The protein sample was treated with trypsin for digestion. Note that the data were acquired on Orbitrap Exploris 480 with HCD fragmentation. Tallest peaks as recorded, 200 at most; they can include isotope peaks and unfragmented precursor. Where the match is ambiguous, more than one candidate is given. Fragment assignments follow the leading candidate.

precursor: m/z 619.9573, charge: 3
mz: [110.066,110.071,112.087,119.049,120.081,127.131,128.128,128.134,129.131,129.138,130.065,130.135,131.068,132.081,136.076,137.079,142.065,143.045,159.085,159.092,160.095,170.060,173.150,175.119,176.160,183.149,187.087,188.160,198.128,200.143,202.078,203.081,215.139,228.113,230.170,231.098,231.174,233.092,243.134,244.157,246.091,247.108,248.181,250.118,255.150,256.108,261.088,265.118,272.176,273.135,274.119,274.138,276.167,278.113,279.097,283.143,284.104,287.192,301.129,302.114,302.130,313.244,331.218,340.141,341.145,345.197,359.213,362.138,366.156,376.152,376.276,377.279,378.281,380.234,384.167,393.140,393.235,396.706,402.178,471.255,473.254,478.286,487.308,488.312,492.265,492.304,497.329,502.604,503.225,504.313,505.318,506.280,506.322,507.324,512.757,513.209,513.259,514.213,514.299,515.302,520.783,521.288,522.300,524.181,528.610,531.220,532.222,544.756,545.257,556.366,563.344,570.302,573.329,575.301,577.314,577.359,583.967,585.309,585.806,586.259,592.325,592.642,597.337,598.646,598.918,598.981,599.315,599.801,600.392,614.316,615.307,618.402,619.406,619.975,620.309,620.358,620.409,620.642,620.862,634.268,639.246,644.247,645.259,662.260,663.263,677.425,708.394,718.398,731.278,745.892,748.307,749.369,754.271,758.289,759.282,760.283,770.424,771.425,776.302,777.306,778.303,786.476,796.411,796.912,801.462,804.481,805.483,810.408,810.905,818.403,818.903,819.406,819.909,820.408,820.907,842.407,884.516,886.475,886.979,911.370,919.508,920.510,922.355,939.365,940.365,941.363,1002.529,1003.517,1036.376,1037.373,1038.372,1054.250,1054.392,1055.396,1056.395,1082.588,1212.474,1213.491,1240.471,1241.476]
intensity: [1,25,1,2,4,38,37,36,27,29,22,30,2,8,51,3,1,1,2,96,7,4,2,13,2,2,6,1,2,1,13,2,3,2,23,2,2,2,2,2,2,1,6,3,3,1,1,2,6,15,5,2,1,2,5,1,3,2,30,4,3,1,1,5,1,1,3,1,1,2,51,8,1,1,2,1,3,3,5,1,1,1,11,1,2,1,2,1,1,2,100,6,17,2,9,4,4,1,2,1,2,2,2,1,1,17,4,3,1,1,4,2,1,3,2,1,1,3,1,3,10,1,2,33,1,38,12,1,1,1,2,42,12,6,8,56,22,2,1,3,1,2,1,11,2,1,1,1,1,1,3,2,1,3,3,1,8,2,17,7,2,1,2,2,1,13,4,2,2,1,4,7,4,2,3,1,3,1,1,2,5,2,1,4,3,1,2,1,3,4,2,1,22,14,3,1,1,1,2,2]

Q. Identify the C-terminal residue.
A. Lysine (K).

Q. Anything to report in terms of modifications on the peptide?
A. Yes, report a TMT 6/10/11-plex tag on K12.

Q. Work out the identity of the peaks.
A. 376.276: y1 +K(tmt) | 505.318: y2 +E | 804.481: y4 +WL | 919.508: y5 +D | 301.129: b2 +HY | 402.178: b3 +T | 531.220: b4 +E | 662.260: b5 +M | 776.302: b6 +N | 939.365: b7 +Y | 1054.392: b8 +D | 1240.471: b9 +W | 487.308: y2-H2O | 244.157: y2-H2O^2 | 600.392: y3-H2O | 786.476: y4-H2O | 142.065: b2-H2O^2 | 384.167: b3-H2O | 513.209: b4-H2O | 644.247: b5-H2O | 758.289: b6-H2O | 759.282: b6-NH3 | 1036.376: b8-H2O | 1037.373: b8-NH3 | 273.135: a2 | 503.225: a4 | 634.268: a5 | 748.307: a6 | 911.370: a7 | 1212.474: a9 | 215.139: LE-CO internal | 231.098: TE internal | 243.134: LE internal | 246.091: MN internal | 247.108: YT-H2O internal | 250.118: NY-CO internal | 261.088: EM internal | 265.118: YT internal | 274.119: DW-CO internal | 278.113: NY internal | 279.097: YD internal | 302.114: DW internal | 362.138: TEM internal | 393.140: NYD internal | 524.181: MNYD internal | 110.071: Imm-H | 136.076: Imm-Y | 159.092: Imm-W | 230.170: intact tag | 127.131: reporter | 128.128: reporter | 128.134: reporter | 129.131: reporter | 129.138: reporter | 130.135: reporter | 137.079: Imm-Y M+1 | 160.095: Imm-W M+1 | 231.174: intact tag M+1 | 274.138: a2 M+1 | 302.130: b2 M+1 | 377.279: y1 M+1 | 378.281: y1 M+2 | 488.312: y2-H2O M+1 | 506.322: y2 M+1 | 507.324: y2 M+2 | 514.213: b4-H2O M+1 | 532.222: b4 M+1 | 663.263: b5 M+1 | 760.283: b6-NH3 M+1 | 777.306: b6 M+1 | 778.303: b6 M+2 | 805.483: y4 M+1 | 920.510: y5 M+1 | 940.365: b7 M+1 | 941.363: b7 M+2 | 1038.372: b8-NH3 M+1 | 1055.396: b8 M+1 | 1056.395: b8 M+2 | 1241.476: b9 M+1

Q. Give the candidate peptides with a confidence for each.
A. HYTEMNYDWLEK(tmt), probability 0.90

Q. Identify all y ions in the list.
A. y1, y2, y4 and y5.